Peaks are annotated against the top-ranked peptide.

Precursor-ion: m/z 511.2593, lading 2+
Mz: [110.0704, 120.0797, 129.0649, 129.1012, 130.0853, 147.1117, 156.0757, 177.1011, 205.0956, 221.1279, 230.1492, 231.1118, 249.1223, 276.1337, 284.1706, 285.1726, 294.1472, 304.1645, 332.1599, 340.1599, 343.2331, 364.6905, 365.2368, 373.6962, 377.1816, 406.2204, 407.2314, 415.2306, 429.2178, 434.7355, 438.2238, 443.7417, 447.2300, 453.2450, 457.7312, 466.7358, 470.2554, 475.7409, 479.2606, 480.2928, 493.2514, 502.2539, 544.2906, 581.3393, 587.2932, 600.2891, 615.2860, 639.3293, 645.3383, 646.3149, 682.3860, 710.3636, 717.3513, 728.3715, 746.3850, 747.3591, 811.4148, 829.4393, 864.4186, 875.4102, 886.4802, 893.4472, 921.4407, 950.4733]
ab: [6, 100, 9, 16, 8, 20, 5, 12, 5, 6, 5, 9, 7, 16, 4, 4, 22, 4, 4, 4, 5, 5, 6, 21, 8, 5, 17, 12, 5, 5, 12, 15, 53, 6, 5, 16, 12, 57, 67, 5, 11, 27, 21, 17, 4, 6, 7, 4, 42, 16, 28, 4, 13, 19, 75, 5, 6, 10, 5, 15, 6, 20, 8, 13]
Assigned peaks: 110.0704: imm. H, 120.0797: imm. F, 129.0649: b2+, 129.1012: y1-H2O+, 130.0853: y1-NH3+, 147.1117: y1+, 177.1011: internal GF-CO, 205.0956: internal GF, 221.1279: internal FT-CO, 230.1492: y2-CH4SO+, 231.1118: internal FT-H2O, 249.1223: internal FT, 276.1337: b3+, 294.1472: y2+, 340.1599: internal TTH, 343.2331: y3-CH4SO+, 364.6905: b7++, 373.6962: y6++, 377.1816: b4+, 407.2314: y3+, 415.2306: y7-CH4SO++, 438.2238: y7-H2O++, 443.7417: y8-CH4SO++, 447.2300: y7++, 453.2450: internal TTHL, 466.7358: y8-H2O++, 475.7409: y8++, 479.2606: precursor-CH4SO++, 480.2928: y4-CH4SO+, 502.2539: precursor-H2O++, 544.2906: y4+, 581.3393: y5-CH4SO+, 587.2932: a6+, 615.2860: b6+, 645.3383: y5+, 682.3860: y6-CH4SO+, 710.3636: b7-H2O+, 728.3715: b7+, 746.3850: y6+, 875.4102: b8+, 886.4802: y8-CH4SO+, 893.4472: y7+, 950.4733: y8+
Assignment: AGFTTHLM[+15.9949]K
ID confidence: 99%
Alternatives: none
Modifications: oxidation on M8
Chemical formula: C45H72N12O13S
Calculated monoisotopic mass: 1020.5063 Da
Error: -2.2 ppm
Share of listed intensity explained: 86%
Observed mass: 1020.504 Da
Peptide ends: one end was not made by the enzyme
Residues the ladder does not order: none

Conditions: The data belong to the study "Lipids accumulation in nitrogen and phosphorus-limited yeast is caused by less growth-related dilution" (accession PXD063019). The study's record names Yarrowia lipolytica and Rhodotorula toruloides. The sample: strain: IFO0880; material: cells; method: label-free data-dependent acquisition, Orbitrap Fusion Lumos. The digesting enzyme was trypsin. Fragmentation: HCD.